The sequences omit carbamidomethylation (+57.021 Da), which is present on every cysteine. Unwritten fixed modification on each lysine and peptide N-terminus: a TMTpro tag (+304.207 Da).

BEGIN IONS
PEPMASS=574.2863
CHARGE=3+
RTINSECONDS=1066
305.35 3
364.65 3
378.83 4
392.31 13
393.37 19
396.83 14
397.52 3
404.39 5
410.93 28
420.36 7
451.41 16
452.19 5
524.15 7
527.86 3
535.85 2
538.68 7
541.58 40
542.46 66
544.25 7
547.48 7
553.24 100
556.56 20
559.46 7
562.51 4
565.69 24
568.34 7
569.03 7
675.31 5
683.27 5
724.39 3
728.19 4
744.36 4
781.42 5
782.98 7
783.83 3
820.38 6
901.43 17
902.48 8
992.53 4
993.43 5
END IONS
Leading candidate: SM[+15.9949]SGHPEAAQMVR
Match probability: 95%
Backbone bonds with an ion: 6 of 12 | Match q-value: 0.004 | Source protein: Cytoskeleton-associated protein 5 (CKAP5, Q14008) | Taxon: Homo sapiens | Order not shown by the fragments: M2-G4, P6-E7, A9-M11, V12-R13
Marked peaks:
| m/z | ion |
|---|---|
| 392.31 | b(1) |
| 410.93 | b(5)++ |
| 451.41 | y(8)++ |
| 559.46 | b(8)++ |
| 675.31 | y(6) |
| 683.27 | b(4) |
| 724.39 | b(11)++ |
| 820.38 | b(5) |
| 901.43 | y(8) |
| 902.48 | y(8) 13C |

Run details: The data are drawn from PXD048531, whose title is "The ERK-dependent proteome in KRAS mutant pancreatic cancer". Organism: Homo sapiens. Experimental condition: material: cultured cells; health: pancreatic ductal adenocarcinoma (KRAS mutant); extract: total peptides (global proteome); multiplexed conditions: SCH772984 1 uM vs vehicle (DMSO), 1 h and 24 h; fraction: 8. The proteins had been digested by trypsin. MS instrument: Orbitrap Fusion Lumos | fragmentation: CID. Fragment m/z values are accurate only to about 0.5.